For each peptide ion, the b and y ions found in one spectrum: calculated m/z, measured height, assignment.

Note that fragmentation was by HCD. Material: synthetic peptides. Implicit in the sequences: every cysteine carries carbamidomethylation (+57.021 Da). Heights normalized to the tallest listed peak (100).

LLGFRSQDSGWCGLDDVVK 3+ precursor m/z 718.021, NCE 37
[147.113, 79] [y1],
[173.128, 3] [y3^2],
[227.175, 33] [b2],
[246.181, 67] [y2],
[284.197, 10] [b3],
[345.250, 26] [y3],
[453.223, 11] [y8^2],
[460.277, 48] [y4],
[546.263, 8] [y9^2],
[575.304, 36] [y5],
[587.366, 9] [b5],
[688.388, 21] [y6],
[745.409, 97] [y7],
[802.457, 12] [b7],
[905.440, 70] [y8],
[917.484, 67] [b8],
[963.444, 19] [y17^2],
[1004.516, 19] [b9],
[1061.537, 100] [b10],
[1148.541, 8] [y10],
[1235.573, 10] [y11],
[1247.617, 14] [b11]

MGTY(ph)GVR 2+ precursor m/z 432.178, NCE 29
[175.119, 10] [y1],
[189.069, 9] [b2],
[274.187, 2] [y2],
[290.117, 2] [b3],
[331.209, 9] [y3],
[338.147, 9] [y5^2],
[366.657, 10] [y6^2],
[574.238, 22] [y4],
[675.286, 25] [y5],
[732.308, 100] [y6]

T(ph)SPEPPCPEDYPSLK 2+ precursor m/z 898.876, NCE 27
[147.113, 3] [y1],
[444.282, 8] [y4],
[603.279, 2] [y10^2],
[607.345, 9] [y5],
[651.805, 100] [y11^2],
[722.372, 2] [y6],
[764.853, 19] [y13^2],
[808.369, 6] [y14^2],
[948.467, 12] [y8],
[1205.551, 6] [y10],
[1302.604, 32] [y11],
[1431.646, 10] [y12],
[1528.699, 2] [y13]

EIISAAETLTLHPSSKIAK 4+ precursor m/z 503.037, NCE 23
[147.113, 1] [y1],
[243.134, 14] [b2],
[356.218, 4] [b3],
[361.217, 2] [y10^3],
[365.727, 7] [y7^2],
[398.912, 8] [y11^3],
[432.594, 8] [y12^3],
[434.256, 11] [y8^2],
[475.608, 1] [y13^3],
[490.798, 17] [y9^2],
[499.287, 12] [y14^3],
[514.287, 7] [b5],
[522.966, 12] [y15^3],
[541.322, 88] [y10^2],
[551.977, 32] [y16^3],
[585.324, 13] [b6],
[589.672, 17] [y17^3],
[597.864, 59] [y11^2],
[648.388, 100] [y12^2],
[712.909, 53] [y13^2],
[714.367, 6] [b7],
[730.446, 20] [y7],
[748.428, 53] [y14^2],
[783.946, 18] [y15^2],
[815.415, 5] [b8],
[827.462, 20] [y16^2],
[867.505, 5] [y8]

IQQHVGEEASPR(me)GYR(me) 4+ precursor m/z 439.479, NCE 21
[242.150, 15] [b2],
[254.137, 4] [b4^2],
[303.672, 8] [b5^2],
[332.182, 2] [b6^2],
[396.704, 1] [b7^2],
[416.883, 10] [y11^3],
[417.733, 10] [y7^2],
[462.569, 16] [y12^3],
[482.254, 11] [y8^2],
[505.255, 66] [y13^3],
[507.267, 12] [b4],
[546.775, 11] [y9^2],
[547.941, 100] [y14^3],
[575.286, 67] [y10^2],
[624.820, 22] [y11^2],
[693.350, 11] [y12^2]

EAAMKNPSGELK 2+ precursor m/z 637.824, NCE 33
[147.113, 46] [y1],
[201.087, 58] [b2],
[260.197, 43] [y2],
[272.124, 62] [b3],
[389.239, 1] [y3],
[403.165, 8] [b4],
[436.745, 11] [y8^2],
[446.261, 12] [y4],
[502.266, 13] [y9^2],
[531.260, 4] [b5],
[533.293, 10] [y5],
[573.303, 20] [y11^2],
[630.346, 100] [y6],
[645.302, 16] [b6],
[744.389, 78] [y7],
[872.484, 56] [y8],
[886.409, 4] [b9],
[1003.524, 27] [y9],
[1015.451, 15] [b10],
[1128.535, 6] [b11]